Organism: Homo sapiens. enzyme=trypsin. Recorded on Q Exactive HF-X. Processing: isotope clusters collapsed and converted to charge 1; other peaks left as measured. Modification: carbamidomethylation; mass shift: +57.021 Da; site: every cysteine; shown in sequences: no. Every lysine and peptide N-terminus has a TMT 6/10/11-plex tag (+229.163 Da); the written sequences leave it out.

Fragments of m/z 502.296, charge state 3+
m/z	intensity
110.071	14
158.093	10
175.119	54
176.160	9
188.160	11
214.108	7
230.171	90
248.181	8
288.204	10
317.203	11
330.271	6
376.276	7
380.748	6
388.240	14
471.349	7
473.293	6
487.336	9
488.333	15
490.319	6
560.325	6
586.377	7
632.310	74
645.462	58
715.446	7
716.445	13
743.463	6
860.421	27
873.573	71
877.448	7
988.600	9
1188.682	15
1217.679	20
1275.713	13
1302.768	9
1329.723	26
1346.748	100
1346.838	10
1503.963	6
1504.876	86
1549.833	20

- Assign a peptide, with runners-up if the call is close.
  {"SAEDLDKLR": "firm, 99%"}

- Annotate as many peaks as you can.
  175.119 y1
288.204 y2
645.462 y3
380.748 y4^2
873.573 y5
988.600 y6
1188.682 y8
317.203 b1
388.240 b2
632.310 b4
860.421 b6
1217.679 b7
158.093 y1-17
743.463 y4-17
1504.876 p
471.349 int KL
473.293 int DK
586.377 int LDK
230.171 intact tag

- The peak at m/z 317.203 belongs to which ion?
  m/z 317.203, ion b1, the first residue (S), charge 1+.

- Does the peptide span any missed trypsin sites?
  Yes, 1: after K7.

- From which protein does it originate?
  Glutathione S-transferase A1 (GSTA1, P08263), residues 37 to 45 (shared; other genes: 2).